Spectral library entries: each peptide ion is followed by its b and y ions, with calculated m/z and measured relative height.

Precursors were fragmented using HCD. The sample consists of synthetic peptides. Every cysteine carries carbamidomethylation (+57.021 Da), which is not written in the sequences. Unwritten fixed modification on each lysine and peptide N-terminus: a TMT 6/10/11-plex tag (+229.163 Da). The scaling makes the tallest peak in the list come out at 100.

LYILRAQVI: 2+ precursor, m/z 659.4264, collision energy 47
132.1019:12 "y1"
231.1703:13 "y2"
343.2543:66 "b1"
444.7971:13 "b5(2+)"
480.3156:2 "b6(2+)"
506.3176:100 "b2"
544.3449:5 "b7(2+)"
586.3671:9 "y5"
619.4017:91 "b3"
699.4512:13 "y6"
732.4857:27 "b4"
812.5353:6 "y7"
959.6240:3 "b6"
975.5986:15 "y8"

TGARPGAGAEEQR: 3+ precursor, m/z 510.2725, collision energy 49
175.1190:100 "y1"
303.1775:88 "y2"
308.1924:11 "b4(2+)"
331.2179:22 "b1"
356.7188:2 "b5(2+)"
385.2296:3 "b6(2+)"
388.2393:47 "b2"
432.2201:23 "y3"
449.2588:24 "b8(2+)"
457.7200:4 "y9(2+)"
459.2765:43 "b3"
484.7774:18 "b9(2+)"
549.2987:29 "b10(2+)"
561.2627:10 "y4"
613.8200:5 "b11(2+)"
632.2998:9 "y5"
689.3213:29 "y6"
760.3584:20 "y7"
817.3799:34 "y8"
914.4326:54 "y9"

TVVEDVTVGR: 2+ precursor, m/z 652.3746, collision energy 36
175.1190:28 "y1"
232.1404:8 "y2"
331.2179:34 "b1"
430.2863:29 "b2"
432.2565:9 "y4"
529.3547:24 "b3"
531.3250:98 "y5"
646.3519:20 "y6"
658.3973:23 "b4"
773.4243:100 "b5"
775.3945:16 "y7"
872.4927:23 "b6"
874.4629:23 "y8"
973.5403:44 "b7"
1072.6088:2 "b8"
1129.6302:11 "b9"

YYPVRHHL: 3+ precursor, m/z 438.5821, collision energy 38
132.1019:10 "y1"
136.0781:41 "immonium Y"
269.1608:24 "y2"
379.7246:4 "y6(2+)"
393.2336:56 "b1"
406.2197:5 "y3"
454.7632:100 "b5(2+)"
461.2563:1 "y7(2+)"
523.2927:31 "b6(2+)"
556.2969:65 "b2"
562.3209:7 "y4"
591.8221:7 "b7(2+)"
653.3496:5 "b3"
661.3893:5 "y5"
752.4180:14 "b4"
758.4420:11 "y6"
908.5192:9 "b5"
921.5054:3 "y7"

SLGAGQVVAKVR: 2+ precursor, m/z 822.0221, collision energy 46
175.1190:54 "y1"
274.1874:8 "y2"
317.2022:100 "b1"
430.2863:31 "b2"
487.3078:48 "b3"
558.3448:21 "b4"
615.3663:17 "b5"
631.4453:5 "y3"
702.4824:13 "y4"
734.9662:2 "b11(2+)"
743.4249:52 "b6"
801.5508:11 "y5"
842.4933:28 "b7"
900.6192:8 "y6"
941.5618:22 "b8"
1012.5989:13 "b9"
1028.6777:2 "y7"
1085.6992:12 "y8"
1156.7363:9 "y9"
1213.7578:31 "y10"
1326.8419:12 "y11"

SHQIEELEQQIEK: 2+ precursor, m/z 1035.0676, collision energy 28
317.2022:26 "b1"
376.2757:100 "y1"
505.3183:65 "y2"
582.3197:54 "b3"
618.4024:38 "y3"
695.4038:35 "b4"
746.4610:15 "y4"
824.4464:30 "b5"
874.5195:22 "y5"
876.9701:5 "y12(2+)"
953.4890:24 "b6"
1003.5621:23 "y6"
1066.5730:19 "b7"
1116.6462:14 "y7"
1195.6156:15 "b8"
1245.6888:15 "y8"
1323.6742:8 "b9"
1374.7314:12 "y9"
1451.7328:6 "b10"
1487.8154:10 "y10"
1564.8169:4 "b11"

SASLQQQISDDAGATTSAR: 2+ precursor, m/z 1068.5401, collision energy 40
175.1190:34 "y1"
246.1561:8 "y2"
317.2022:37 "b1"
333.1881:9 "y3"
388.2393:37 "b2"
434.2358:9 "y4"
475.2714:74 "b3"
535.2834:6 "y5"
588.3555:39 "b4"
606.3206:5 "y6"
663.3420:12 "y7"
716.4140:46 "b5"
734.3792:100 "y8"
831.4081:5 "y16(2+)"
844.4726:29 "b6"
849.4061:52 "y9"
964.4330:7 "y10"
972.5312:27 "b7"
1051.4651:23 "y11"
1085.6152:7 "b8"
1164.5491:16 "y12"
1172.6472:2 "b9"
1287.6742:4 "b10"
1292.6077:7 "y13"
1402.7012:9 "b11"
1420.6663:7 "y14"
1473.7383:1 "b12"
1530.7598:3 "b13"
1548.7249:5 "y15"
1661.8090:3 "y16"
1748.8409:3 "y17"
1819.8781:2 "y18"

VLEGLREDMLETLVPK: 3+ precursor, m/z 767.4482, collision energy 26
329.2386:6 "b1"
376.2757:6 "y1"
473.3285:100 "y2"
571.3243:39 "b8(2+)"
572.3969:17 "y3"
693.3867:6 "b10(2+)"
757.9080:22 "b11(2+)"
786.5287:11 "y5"
808.4318:17 "b12(2+)"
864.9738:44 "b13(2+)"
865.4896:44 "y13(2+)"
914.5080:89 "b14(2+)"
986.5530:11 "y15(2+)"
1159.6958:11 "y8"

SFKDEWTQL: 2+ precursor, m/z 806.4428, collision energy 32
260.1605:8 "y2"
317.2022:8 "b1"
361.2082:6 "y3"
464.2707:3 "b2"
468.7814:86 "b4(2+)"
533.3027:49 "b5(2+)"
547.2875:2 "y4"
626.3423:45 "b6(2+)"
676.8661:67 "b7(2+)"
740.8954:100 "b8(2+)"
821.5286:4 "b3"
936.5555:9 "b4"
1065.5980:9 "b5"
1148.6149:3 "y7"
1251.6774:9 "b6"
1295.6833:4 "y8"
1352.7251:6 "b7"

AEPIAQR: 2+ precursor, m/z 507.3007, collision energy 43
175.1190:94 "y1"
301.2073:40 "b1"
303.1775:7 "y2"
374.2146:8 "y3"
430.2499:100 "b2"
527.3027:48 "b3"
584.3515:77 "y5"
640.3867:56 "b4"
711.4238:26 "b5"
713.3940:10 "y6"

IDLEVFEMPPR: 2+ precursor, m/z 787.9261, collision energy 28
175.1190:14 "y1"
272.1717:6 "y2"
343.2543:52 "b1"
369.2245:39 "y3"
458.2812:77 "b2"
500.2650:83 "y4"
571.3653:15 "b3"
629.3076:6 "y5"
700.4079:50 "b4"
776.3760:15 "y6"
799.4763:47 "b5"
875.4444:30 "y7"
946.5447:28 "b6"
1004.4870:17 "y8"
1075.5873:100 "b7"
1117.5710:67 "y9"
1206.6278:49 "b8"
1232.5980:60 "y10"
1303.6805:2 "b9"
1400.7333:6 "b10"

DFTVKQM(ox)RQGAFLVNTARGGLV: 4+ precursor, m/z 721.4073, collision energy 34
118.0863:12 "y1"
345.1971:25 "b1"
525.3234:25 "b5(2+)"
572.3515:25 "y6"
589.3527:12 "b6(2+)"
628.6783:25 "b12(3+)"
666.3729:38 "b13(3+)"
673.3992:38 "y7"
692.3817:25 "b4"
699.3958:38 "b14(3+)"
701.8937:12 "y14(2+)"
737.4100:12 "b15(3+)"
787.4421:100 "y8"
886.5105:50 "y9"
999.5945:12 "y10"

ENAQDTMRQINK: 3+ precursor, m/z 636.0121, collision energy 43
245.6630:1 "y2(2+)"
359.2128:80 "b1"
376.2757:70 "y1"
444.2849:8 "y5(2+)"
473.2557:66 "b2"
490.3187:100 "y2"
509.8051:10 "y6(2+)"
544.2928:50 "b3"
560.3289:71 "y7(2+)"
588.2875:15 "b8(2+)"
603.4027:38 "y3"
617.8424:4 "y8(2+)"
652.3168:7 "b9(2+)"
672.3514:33 "b4"
681.8717:2 "y9(2+)"
708.8588:3 "b10(2+)"
717.3903:8 "y10(2+)"
731.4613:24 "y4"
765.8802:8 "b11(2+)"
774.4117:13 "y11(2+)"
787.3784:84 "b5"
888.4260:22 "b6"
1019.4666:9 "b7"
1175.5676:2 "b8"
1234.6775:1 "y8"